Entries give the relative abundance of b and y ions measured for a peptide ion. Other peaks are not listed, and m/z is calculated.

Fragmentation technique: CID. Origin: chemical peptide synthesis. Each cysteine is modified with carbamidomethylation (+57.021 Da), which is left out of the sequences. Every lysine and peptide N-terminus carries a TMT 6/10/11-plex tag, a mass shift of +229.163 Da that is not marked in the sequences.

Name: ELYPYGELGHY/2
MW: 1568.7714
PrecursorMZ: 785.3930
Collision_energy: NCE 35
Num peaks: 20
319.140 16 y2
359.213 9 b1
376.162 13 y3
419.690 1 y7²⁺
472.297 15 b2
489.246 13 y4
618.288 2 y5
635.360 59 b3
675.310 11 y6
694.856 67 b10²⁺
732.413 3 b4
838.373 2 y7
895.476 20 b5
935.426 33 y8
952.498 10 b6
1081.540 62 b7
1098.489 7 y9
1194.624 54 b8
1211.573 7 y10
1251.646 100 b9

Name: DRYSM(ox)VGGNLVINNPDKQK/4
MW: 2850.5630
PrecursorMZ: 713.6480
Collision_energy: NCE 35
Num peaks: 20
376.276 12 y1
431.300 100 y3²⁺
527.763 6 b7²⁺
537.340 44 y5²⁺
594.361 19 y6²⁺
613.295 19 b9²⁺
651.383 38 y7²⁺
669.837 19 b10²⁺
719.372 12 b11²⁺
757.459 19 y9²⁺
775.914 12 b12²⁺
814.001 12 y10²⁺
832.935 6 b13²⁺
836.465 6 y18³⁺
861.592 6 y3
889.956 19 b14²⁺
899.533 50 y12²⁺
995.996 25 b16²⁺
997.497 12 b6
1073.672 6 y5

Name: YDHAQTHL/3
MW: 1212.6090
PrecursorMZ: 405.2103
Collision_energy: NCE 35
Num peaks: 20
132.102 12 y1
249.637 2 y4²⁺
269.161 9 y2
285.156 6 y5²⁺
323.163 88 b3²⁺
353.685 35 y6²⁺
358.682 20 b4²⁺
370.208 17 y3
393.234 24 b1
411.199 3 y7²⁺
422.711 21 b5²⁺
473.235 9 b6²⁺
498.267 18 y4
508.260 56 b2
541.764 100 b7²⁺
569.304 50 y5
645.319 12 b3
716.357 5 b4
844.415 5 b5
945.463 5 b6

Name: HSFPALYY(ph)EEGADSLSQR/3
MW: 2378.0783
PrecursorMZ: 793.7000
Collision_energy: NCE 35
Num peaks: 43
301.168 5 b3²⁺
303.178 5 y2
367.229 3 b1
385.213 11 b5²⁺
390.210 26 y3
441.755 20 b6²⁺
454.261 3 b2
481.731 1 y9²⁺
503.294 13 y4
523.287 21 b7²⁺
546.252 3 y10²⁺
590.326 24 y5
601.330 26 b3
644.802 22 b8²⁺
667.767 4 y11²⁺
698.382 2 b4
705.353 42 y6
709.323 51 b9²⁺
749.298 19 y12²⁺
769.419 27 b5
773.844 100 b10²⁺
776.390 45 y7
802.355 28 b11²⁺
805.840 6 y13²⁺
833.411 50 y8
837.874 49 b12²⁺
841.359 2 y14²⁺
882.503 35 b6
889.885 21 y15²⁺
895.387 50 b13²⁺
938.903 24 b14²⁺
962.454 21 y9
963.419 12 y16²⁺
995.445 17 b15²⁺
1006.935 1 y17²⁺
1038.961 4 b16²⁺
1045.567 15 b7
1091.496 16 y10
1102.991 6 b17²⁺
1288.596 5 b8
1334.526 11 y11
1417.639 1 b9
1497.589 3 y12

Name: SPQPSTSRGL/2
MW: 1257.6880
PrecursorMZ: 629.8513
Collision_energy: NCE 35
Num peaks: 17
317.202 43 b1
345.224 1 y3
414.255 2 b2
432.257 4 y4
471.754 2 y9²⁺
533.304 3 y5
535.793 54 b8²⁺
542.314 53 b3
564.304 9 b9²⁺
620.336 28 y6
639.366 1 b4
717.389 43 y7
726.398 10 b5
827.446 11 b6
845.448 4 y8
914.478 6 b7
942.500 100 y9

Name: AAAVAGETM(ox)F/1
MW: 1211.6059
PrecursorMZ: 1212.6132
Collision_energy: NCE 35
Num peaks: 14
372.244 27 b2
414.169 3 y3
443.282 67 b3
542.350 93 b4
543.212 82 y4
600.233 2 y5
613.387 82 b5
670.409 39 b6
671.271 40 y6
770.339 5 y7
799.451 100 b7
900.499 71 b8
912.413 2 y9
1047.534 12 b9

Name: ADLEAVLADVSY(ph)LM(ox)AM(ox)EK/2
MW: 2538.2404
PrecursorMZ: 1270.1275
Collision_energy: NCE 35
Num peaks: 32
376.276 9 y1
416.234 26 b2
505.318 8 y2
529.318 12 b3
652.354 7 y3
658.361 42 b4
723.391 13 y4
729.398 52 b5
764.337 3 y10²⁺
799.856 2 y11²⁺
828.466 98 b6
856.398 8 y12²⁺
870.426 10 y5
941.551 77 b7
983.510 17 y6
1005.972 8 y15²⁺
1012.588 56 b8
1062.514 5 y16²⁺
1120.027 5 y17²⁺
1127.615 100 b9
1226.540 70 y7
1313.715 43 b11
1412.640 44 y9
1527.667 28 y10
1556.745 8 b12
1598.704 33 y11
1669.829 14 b13
1711.789 33 y12
1810.857 9 y13
1816.864 9 b14
1881.894 11 y14
1887.901 5 b15